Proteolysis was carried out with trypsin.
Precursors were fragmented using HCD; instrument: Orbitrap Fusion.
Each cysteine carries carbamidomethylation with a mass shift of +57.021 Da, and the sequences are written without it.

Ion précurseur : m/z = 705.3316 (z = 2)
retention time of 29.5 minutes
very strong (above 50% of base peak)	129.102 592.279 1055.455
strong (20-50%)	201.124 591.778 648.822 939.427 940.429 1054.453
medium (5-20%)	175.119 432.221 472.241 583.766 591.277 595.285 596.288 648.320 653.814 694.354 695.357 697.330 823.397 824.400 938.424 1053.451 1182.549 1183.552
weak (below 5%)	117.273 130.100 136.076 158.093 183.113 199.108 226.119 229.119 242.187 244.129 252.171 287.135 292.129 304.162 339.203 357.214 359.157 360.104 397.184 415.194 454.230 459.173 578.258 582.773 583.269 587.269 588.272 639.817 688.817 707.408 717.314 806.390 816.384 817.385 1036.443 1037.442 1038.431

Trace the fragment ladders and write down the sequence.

The 2+ precursor ion, m/z 705.3316, has neutral mass 1408.649 Da.

y ladder, starting at 19.018 for water plus a proton, read from the C-terminus:
y1 175.119: +156.101 = R
y2 304.162: +129.043 = E
y3 432.221: +128.059 = Q
y4 595.285: +163.064 = Y
y5 694.354: +99.069 = V
y6 823.397: +129.043 = E
y7 938.424: +115.027 = D
y8 1053.451: +115.027 = D
From the last y ion to the intact peptide (MH+): 356.20 = a stretch that the mass alone does not identify

b series from the N-terminal end, starting value H+ (1.007):
b2 229.119: +228.112 = maybe D + L/I, or E + V, or M + P; order not shown
b3 357.214: +128.095 = K
b4 472.241: +115.027 = D
b5 587.269: +115.028 = D

Reading, N- to C-terminus: (228.112 Da)KDDEVYQER (unresolved stretches are given as masses).

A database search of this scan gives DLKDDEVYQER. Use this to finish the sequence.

228.112: DL, 228.111 by calculation
Its calculated mass is 1408.647 Da, and the precursor gives 1408.649.

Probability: 0.99
Annotated peaks:
175.119	y(1)+ +R
304.162	y(2)+ +E
432.221	y(3)+ +Q
595.285	y(4)+ +Y
694.354	y(5)+ +V
823.397	y(6)+ +E
938.424	y(7)+ +D
1053.451	y(8)+ +D
591.277	y(9)++ +K
229.119	b(2)+ +DL
357.214	b(3)+ +K
472.241	b(4)+ +D
587.269	b(5)+ +D
158.093	y(1)-NH3+
287.135	y(2)-NH3+
415.194	y(3)-NH3+
578.258	y(4)-NH3+
339.203	b(3)-H2O+
454.230	b(4)-H2O+
201.124	a(2)+
359.157	internal-KDD
360.104	internal-DDE
459.173	internal-DDEV
136.076	immonium Y